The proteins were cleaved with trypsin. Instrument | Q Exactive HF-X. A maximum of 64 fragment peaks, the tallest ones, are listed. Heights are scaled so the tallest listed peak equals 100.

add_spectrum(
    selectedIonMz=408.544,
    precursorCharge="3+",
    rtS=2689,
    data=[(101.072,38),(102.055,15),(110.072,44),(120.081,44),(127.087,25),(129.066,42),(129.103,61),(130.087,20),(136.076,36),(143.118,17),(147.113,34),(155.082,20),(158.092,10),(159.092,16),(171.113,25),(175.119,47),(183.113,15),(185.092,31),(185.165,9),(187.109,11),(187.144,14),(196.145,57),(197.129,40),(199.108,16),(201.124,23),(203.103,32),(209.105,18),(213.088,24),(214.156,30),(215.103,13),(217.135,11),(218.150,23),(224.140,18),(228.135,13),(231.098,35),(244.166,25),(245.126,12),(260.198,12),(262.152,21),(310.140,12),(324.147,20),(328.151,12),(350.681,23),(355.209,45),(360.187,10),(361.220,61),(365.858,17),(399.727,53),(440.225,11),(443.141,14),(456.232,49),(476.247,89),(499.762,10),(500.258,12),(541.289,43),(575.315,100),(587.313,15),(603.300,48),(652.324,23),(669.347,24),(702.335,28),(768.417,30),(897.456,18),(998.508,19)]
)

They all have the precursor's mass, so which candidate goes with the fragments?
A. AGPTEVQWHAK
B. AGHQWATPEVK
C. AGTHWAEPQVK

A - AGPTEVQWHAK. A count of matched b and y ions gives 10 for A, 2 for B and 2 for C.

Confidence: 0.99
Annotated peaks:
147.11  y1
218.15  y2
355.21  y3
541.29  y4
669.35  y5
768.42  y6
897.46  y7
998.51  y8
499.76  y8++
365.86  y9+++
129.07  b2
129.10  y1-H2O
130.09  y1-NH3
201.12  y2-NH3
652.32  y5-NH3
440.23  y7-H2O++
101.07  a2
310.14  internal PTE-H2O
328.15  internal PTE
102.06  E immonium
110.07  H immonium
159.09  W immonium